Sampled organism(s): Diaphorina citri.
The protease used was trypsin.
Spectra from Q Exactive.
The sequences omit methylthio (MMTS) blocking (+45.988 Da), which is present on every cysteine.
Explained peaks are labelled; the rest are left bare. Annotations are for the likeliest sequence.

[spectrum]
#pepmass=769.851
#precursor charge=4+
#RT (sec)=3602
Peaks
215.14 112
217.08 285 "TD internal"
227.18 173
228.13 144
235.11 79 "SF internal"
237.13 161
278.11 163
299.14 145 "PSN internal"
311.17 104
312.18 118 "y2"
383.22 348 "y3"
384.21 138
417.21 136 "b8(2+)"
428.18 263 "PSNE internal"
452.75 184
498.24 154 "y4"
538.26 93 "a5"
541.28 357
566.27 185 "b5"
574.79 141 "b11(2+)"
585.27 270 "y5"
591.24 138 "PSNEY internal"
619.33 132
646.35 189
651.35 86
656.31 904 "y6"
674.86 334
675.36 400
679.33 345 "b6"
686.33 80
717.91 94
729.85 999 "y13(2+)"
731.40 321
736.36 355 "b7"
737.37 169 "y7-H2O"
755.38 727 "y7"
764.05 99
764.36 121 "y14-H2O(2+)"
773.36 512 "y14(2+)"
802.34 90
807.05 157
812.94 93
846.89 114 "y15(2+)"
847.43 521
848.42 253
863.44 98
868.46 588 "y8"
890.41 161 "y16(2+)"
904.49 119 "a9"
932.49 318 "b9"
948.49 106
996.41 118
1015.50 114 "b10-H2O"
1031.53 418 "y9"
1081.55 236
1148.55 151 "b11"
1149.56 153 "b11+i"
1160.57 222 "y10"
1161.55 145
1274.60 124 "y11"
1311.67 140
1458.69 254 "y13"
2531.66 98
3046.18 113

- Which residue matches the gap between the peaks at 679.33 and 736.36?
  With a residue mass of 57.02, glycine (G) matches the gap of 57.03.

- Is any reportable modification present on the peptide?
  None to report.

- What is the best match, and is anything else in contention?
  AELDHLGPVTDCSFSPSNEYLVASDAHR, 0.99

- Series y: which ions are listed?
  y2, y3, y4, y5, y6, y7, y8, y9, y10, y11, y13, y14, y15 and y16.

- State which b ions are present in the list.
  b5, b6, b7, b8, b9 and b11.

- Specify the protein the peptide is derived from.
  Actin-interacting protein 1 (LOC103511660, A0A3Q0J2I3), residues 485 to 512.